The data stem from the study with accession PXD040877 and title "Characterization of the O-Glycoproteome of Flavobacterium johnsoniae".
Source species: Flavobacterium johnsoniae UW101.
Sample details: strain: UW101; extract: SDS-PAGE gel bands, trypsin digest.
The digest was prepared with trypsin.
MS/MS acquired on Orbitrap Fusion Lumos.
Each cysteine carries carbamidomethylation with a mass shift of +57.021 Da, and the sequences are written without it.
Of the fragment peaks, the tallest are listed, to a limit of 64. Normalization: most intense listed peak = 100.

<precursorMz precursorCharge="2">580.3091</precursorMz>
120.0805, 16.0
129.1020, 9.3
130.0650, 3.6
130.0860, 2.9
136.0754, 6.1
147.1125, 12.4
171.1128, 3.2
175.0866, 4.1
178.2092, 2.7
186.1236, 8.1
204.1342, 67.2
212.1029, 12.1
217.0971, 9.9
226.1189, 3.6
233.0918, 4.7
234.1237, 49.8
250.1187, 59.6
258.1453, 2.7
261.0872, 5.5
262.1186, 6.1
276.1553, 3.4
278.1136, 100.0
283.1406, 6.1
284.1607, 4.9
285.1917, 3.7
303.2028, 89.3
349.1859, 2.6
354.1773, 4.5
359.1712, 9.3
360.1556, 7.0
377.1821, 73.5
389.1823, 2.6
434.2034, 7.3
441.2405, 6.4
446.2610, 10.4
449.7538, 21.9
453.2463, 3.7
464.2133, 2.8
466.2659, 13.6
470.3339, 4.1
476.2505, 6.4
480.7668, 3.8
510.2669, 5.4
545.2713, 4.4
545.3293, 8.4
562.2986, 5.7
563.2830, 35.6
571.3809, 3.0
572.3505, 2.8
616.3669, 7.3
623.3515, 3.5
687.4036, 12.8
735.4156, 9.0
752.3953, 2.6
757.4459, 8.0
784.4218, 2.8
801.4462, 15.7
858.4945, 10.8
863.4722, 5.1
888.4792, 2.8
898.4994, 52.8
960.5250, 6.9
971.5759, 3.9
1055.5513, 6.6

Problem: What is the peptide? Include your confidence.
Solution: NFPNAAVGIEK [secure]

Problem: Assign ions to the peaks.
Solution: 147.11 is y1+ | 276.16 is y2+ | 446.26 is y4+ | 545.33 is y5+ | 616.37 is y6+ | 687.40 is y7+ | 801.45 is y8+ | 898.50 is y9+ | 449.75 is y9++ | 262.12 is b2+ | 359.17 is b3+ | 129.10 is y1-H2O+ | 130.09 is y1-NH3+ | 258.15 is y2-H2O+ | 784.42 is y8-NH3+ | 441.24 is y9-NH3++ | 234.12 is a2+ | 283.14 is int. PNA | 354.18 is int. PNAA | 453.25 is int. PNAAV | 510.27 is int. PNAAVG | 120.08 is Imm-F
Likely co-fragmented peptide: STITGETPILK (2+, m/z 580.33): 470.33 is y4+ | 571.38 is y5+ | 757.45 is y7+ | 858.49 is y8+ | 971.58 is y9+